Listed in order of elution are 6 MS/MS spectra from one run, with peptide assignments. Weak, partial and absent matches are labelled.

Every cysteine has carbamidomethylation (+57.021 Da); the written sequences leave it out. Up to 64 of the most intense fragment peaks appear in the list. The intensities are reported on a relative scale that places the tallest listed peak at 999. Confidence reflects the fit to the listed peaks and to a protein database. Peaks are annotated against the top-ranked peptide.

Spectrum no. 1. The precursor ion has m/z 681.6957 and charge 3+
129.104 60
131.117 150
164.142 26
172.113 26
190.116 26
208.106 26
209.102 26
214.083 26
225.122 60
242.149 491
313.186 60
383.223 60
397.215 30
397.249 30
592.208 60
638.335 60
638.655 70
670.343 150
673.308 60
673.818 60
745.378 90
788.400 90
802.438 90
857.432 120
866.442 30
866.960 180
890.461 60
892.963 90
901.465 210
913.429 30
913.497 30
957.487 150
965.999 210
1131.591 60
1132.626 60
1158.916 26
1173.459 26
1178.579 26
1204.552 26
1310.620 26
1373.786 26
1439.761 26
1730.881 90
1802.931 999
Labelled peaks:
b(2)-NH3 225.122
b(2) 242.149
b(3) 313.186
b(6) 670.343
y(15)-NH3(2+) 857.432
y(16)(2+) 901.465
y(15) 1730.881
Best candidate: IQAELDELNKKNQGVSEK (prob. 0.60)

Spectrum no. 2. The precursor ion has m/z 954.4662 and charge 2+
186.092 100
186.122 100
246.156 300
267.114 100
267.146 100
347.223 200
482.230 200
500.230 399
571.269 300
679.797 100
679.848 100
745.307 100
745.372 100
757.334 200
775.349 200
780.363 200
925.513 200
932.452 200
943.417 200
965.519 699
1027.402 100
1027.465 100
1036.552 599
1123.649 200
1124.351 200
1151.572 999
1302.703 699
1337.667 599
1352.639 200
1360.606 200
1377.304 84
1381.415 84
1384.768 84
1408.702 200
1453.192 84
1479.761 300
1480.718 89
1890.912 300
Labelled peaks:
y(2) 246.156
b(5)-H2O 482.230
b(5) 500.230
b(6) 571.269
b(9) 943.417
y(9) 965.519
y(10) 1036.552
y(11) 1151.572
y(12) 1337.667
y(13) 1408.702
y(14) 1479.761
Best candidate: TPTEAAWDAPESHIGVAR (prob. 0.90)

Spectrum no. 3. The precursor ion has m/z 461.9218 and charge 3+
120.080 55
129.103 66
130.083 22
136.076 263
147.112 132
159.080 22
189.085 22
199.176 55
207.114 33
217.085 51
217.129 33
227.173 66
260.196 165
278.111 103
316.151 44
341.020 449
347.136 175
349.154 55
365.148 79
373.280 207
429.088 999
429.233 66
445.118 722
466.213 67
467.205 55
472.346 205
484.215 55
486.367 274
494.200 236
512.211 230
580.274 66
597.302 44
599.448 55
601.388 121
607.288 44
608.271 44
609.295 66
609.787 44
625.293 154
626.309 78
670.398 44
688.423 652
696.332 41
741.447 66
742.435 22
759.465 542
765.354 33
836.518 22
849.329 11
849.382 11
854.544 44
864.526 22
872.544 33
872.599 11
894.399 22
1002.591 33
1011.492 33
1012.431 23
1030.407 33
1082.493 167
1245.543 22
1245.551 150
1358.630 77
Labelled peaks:
imm. F 120.080
y(1)-H2O 129.103
imm. Y 136.076
y(1) 147.112
int. LI 227.173
y(2) 260.196
b(2) 278.111
int. SEV 316.151
b(3)-H2O 347.136
b(3) 365.148
y(3) 373.280
int. SEVL 429.233
y(4) 472.346
a(4) 484.215
b(4)-H2O 494.200
b(4) 512.211
a(5) 597.302
y(5) 601.388
b(5)-H2O 607.288
b(5)-NH3 608.271
b(5) 625.293
y(6) 688.423
b(6) 696.332
y(7)-H2O 741.447
y(7)-NH3 742.435
y(7) 759.465
b(7)-H2O 765.354
y(8)-H2O 854.544
y(8) 872.544
b(8)-H2O 894.399
y(9)-NH3 1002.591
Best candidate: YNSFIASEVLIK (prob. 0.99)

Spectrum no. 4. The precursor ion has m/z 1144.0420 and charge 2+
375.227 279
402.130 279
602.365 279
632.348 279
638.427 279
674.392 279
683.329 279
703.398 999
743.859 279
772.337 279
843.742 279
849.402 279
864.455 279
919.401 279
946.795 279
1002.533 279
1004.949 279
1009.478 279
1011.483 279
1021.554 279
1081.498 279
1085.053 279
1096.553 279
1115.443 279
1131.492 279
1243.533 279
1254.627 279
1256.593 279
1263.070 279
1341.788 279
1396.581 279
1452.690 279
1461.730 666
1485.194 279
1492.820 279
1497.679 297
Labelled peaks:
y(3) 375.227
b(4) 402.130
y(7) 703.398
y(10) 1002.533
b(10) 1115.443
b(13)-H2O 1396.581
y(14) 1461.730
Best candidate: GDNDPLDVCEIGEAVATVGEVK (prob. 0.90)

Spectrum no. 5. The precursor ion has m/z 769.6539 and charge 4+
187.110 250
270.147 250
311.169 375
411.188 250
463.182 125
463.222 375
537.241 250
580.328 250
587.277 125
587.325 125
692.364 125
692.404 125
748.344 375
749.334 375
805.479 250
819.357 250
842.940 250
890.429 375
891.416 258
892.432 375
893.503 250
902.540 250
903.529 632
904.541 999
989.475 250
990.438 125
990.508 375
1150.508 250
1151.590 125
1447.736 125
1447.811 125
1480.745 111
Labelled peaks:
b(6) 537.241
y(6) 692.404
b(8) 748.344
y(7) 805.479
b(10) 890.429
y(8) 902.540
b(11) 989.475
Best candidate: AAADHAPNAAVCIISNPVNSTVPIVAEVFK (prob. 0.60)

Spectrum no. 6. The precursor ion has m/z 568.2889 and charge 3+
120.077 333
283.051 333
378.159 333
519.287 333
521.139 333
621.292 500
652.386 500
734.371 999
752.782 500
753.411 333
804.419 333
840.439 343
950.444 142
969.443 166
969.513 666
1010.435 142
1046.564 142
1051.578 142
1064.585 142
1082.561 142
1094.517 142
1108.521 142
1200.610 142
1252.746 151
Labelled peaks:
b(6) 621.292
b(7) 734.371
y(7) 753.411
y(8) 840.439
b(9) 950.444
y(10) 1082.561
b(11) 1108.521
Best candidate: SGVDYVIESTGVFTTK (prob. 0.90)

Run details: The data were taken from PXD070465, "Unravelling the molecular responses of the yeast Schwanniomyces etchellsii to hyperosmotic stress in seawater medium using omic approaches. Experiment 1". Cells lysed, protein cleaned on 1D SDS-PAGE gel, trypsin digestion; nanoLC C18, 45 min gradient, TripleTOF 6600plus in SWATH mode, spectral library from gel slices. The sample: organism: Schwanniomyces etchellsii; strain: CECT 11406; material: yeast cells. The protease here was trypsin. Run on TripleTOF 6600+.